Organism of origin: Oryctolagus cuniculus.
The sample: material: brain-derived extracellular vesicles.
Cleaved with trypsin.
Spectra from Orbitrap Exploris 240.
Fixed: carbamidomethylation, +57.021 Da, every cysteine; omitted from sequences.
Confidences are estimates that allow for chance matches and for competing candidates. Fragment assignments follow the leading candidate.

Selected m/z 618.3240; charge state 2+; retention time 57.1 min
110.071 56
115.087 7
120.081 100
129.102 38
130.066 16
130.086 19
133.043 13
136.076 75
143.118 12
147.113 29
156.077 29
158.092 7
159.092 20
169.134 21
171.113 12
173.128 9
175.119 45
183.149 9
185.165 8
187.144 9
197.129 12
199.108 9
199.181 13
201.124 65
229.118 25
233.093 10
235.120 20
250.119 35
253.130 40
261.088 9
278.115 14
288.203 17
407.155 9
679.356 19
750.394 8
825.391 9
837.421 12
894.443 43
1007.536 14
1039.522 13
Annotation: 175.119 -> y1 +R, 679.356 -> y6, 750.394 -> y7 +A, 837.421 -> y8 +S, 894.443 -> y9 +G, 1007.536 -> y10 +L, 229.118 -> b2 +DI, 158.092 -> y1-NH3, 201.124 -> a2, 120.081 -> imm F
Sequence: DILGSASGVFNR - 99%
Molecular formula: C53H86N16O18 | Calculated mass: 1234.6306 Da | Precursor mass error: +2.3 ppm | Matched intensity: 36% | Backbone bonds with an ion: 6 of 11 | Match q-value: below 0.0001 | Protein: Neurocan (NCAN, G1U0U6) | Protein positions: 629-640 | Taxon: Oryctolagus cuniculus | Precursor neutral mass: 1234.633 Da | Order taken from the database: D1-I2, S7-N11